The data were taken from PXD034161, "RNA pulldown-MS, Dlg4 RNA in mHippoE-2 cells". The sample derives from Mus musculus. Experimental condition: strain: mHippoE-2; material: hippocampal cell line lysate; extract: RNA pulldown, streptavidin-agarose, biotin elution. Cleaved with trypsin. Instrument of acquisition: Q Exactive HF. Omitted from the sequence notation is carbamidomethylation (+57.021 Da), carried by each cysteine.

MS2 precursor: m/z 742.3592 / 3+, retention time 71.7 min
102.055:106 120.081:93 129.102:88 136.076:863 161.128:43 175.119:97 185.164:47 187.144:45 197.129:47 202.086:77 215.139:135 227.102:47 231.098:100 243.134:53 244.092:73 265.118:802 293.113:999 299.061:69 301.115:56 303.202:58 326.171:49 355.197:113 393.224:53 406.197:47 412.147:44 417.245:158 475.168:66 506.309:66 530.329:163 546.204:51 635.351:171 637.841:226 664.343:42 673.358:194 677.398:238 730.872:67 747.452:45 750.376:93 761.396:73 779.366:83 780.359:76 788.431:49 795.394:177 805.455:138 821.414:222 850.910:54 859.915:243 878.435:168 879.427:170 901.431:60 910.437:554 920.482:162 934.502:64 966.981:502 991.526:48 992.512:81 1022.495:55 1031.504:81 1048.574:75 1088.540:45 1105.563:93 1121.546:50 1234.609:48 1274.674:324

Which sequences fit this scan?
YEITEEDAPEKVADEIAFR
Assignment confidence: 99%

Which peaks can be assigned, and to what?
- 175.119: y1
- 393.224: y3
- 506.309: y4
- 635.351: y5
- 750.376: y6
- 821.414: y7
- 920.482: y8
- 1048.574: y9
- 1274.674: y11
- 637.841: y11++
- 673.358: y12++
- 730.872: y13++
- 795.394: y14++
- 859.915: y15++
- 910.437: y16++
- 966.981: y17++
- 1031.504: y18++
- 293.113: b2
- 406.197: b3
- 850.910: y15-H2O++
- 901.431: y16-H2O++
- 1022.495: y18-H2O++
- 265.118: a2
- 187.144: IT-CO internal
- 197.129: IT-H2O internal
- 215.139: IT internal
- 227.102: PE internal
- 231.098: TE internal
- 243.134: EI internal
- 355.197: PEK internal
- 475.168: TEED internal
- 102.055: E immonium
- 120.081: F immonium
- 136.076: Y immonium

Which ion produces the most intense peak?
The peak at m/z 293.113 is the ion b2, which here means the first 2 residues (YE), charge 1+.

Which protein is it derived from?
Phosphorylated adapter RNA export protein (Phax, Q9JJT9), residues 210 to 228.